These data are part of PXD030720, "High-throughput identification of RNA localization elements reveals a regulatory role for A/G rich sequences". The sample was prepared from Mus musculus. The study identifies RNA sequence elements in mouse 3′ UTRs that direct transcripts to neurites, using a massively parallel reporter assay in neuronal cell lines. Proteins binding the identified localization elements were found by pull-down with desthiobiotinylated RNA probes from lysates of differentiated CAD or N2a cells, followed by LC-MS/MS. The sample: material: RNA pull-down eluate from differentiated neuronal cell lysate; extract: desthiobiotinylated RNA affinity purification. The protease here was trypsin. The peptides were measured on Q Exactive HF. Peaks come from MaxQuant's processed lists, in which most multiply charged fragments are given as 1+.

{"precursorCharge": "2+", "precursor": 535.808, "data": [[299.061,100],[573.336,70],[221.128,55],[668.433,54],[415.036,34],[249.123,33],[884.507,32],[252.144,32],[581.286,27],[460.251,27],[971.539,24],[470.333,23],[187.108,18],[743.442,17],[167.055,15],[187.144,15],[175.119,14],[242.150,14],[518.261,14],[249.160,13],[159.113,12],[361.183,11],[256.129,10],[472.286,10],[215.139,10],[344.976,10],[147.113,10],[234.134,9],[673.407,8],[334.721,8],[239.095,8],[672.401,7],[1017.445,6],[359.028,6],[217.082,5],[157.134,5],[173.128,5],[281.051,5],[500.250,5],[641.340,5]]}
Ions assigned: [(147.113, "y1 +K"), (470.333, "y4 +PLL"), (668.433, "y6 +PT"), (334.721, "y6^2"), (884.507, "y8 +SE"), (971.539, "y9 +S"), (187.108, "b2 +VS"), (256.129, "b3-18"), (159.113, "a2")]
Suggested sequence: VSSEPTPLLK, 99%
Elemental formula: C48H83N11O16; Source protein: Transcription factor Gibbin (Ahdc1, Q6PAL7); Residues: 510-519; Taxon: Mus musculus